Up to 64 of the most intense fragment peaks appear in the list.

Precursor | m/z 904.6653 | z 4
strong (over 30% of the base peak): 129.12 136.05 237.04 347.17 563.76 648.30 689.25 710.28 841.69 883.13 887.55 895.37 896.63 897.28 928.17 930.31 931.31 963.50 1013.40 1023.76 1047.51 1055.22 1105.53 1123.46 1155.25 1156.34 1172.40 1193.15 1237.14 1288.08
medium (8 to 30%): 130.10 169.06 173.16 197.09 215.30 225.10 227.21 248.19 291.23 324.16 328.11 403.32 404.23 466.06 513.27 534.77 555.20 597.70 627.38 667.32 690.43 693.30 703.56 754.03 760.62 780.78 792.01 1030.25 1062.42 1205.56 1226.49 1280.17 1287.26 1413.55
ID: SHVSNGQYGITYSINVFLEHEWDDSM(+15.99)WGVTK, 90%
Mods: oxidation on M26
Calculated monoisotopic mass: 3614.6412 Da
Precursor mass error: -2.5 ppm
Cleavages seen: 9 of 30
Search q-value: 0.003
Precursor neutral mass: 3614.632 Da
Assignments: 248.19 [y2], 347.17 [y3], 1055.22 [y17++], 1155.25 [y19++], 1287.26 [y21++], 225.10 [b2], 324.16 [b3], 710.28 [b7], 930.31 [b9], 466.06 [b9++], 129.12 [y1-H2O], 693.30 [b7-NH3], 197.09 [a2], 136.05 [immonium Y]

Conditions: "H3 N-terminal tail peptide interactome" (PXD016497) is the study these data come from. The sample derives from Xenopus laevis. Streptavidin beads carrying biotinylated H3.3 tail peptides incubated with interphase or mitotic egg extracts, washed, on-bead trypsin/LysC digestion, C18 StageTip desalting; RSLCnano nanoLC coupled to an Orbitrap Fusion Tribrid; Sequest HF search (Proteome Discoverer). Sample conditions: material: egg extract; extract: biotinylated H3.3 N-terminal tail peptide pull-down, streptavidin beads. Digestion enzyme: trypsin. The technique used to fragment the peptides was HCD. The fragment scans are low resolution (about ±0.5 m/z).